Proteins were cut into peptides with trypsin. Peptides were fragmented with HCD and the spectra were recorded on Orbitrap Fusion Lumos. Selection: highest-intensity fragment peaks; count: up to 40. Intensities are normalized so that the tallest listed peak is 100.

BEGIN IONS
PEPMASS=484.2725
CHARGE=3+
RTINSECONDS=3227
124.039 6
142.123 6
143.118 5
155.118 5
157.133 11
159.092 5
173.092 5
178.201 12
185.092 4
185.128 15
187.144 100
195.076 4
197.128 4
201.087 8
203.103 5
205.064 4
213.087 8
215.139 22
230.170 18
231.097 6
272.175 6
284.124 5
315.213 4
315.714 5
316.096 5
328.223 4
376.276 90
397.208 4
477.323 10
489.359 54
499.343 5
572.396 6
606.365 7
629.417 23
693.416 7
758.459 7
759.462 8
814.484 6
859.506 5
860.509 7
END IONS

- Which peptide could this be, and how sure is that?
  1. TILAETEGM(+15.99)LK(+229.16) 0.99

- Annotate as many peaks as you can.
  internal LA-CO (157.133); internal AE-CO (173.092); internal LA (185.128); a2 (187.144); b2-H2O (197.128); internal AE (201.087); internal ET-CO (203.103); internal GM(+15.99) (205.064); internal ET-H2O (213.087); b2 (215.139); tag ion (230.170); internal ET (231.097); b3 (328.223); y1 (376.276); y2 (489.359); y3-CH4SO (572.396); y4-CH4SO (629.417); y4 (693.416); y5-CH4SO (758.459); y6-CH4SO (859.506)

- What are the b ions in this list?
  b2 and b3.

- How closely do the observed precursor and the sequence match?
  The m/z should be 484.2723 in theory, so the error is +0.3 ppm.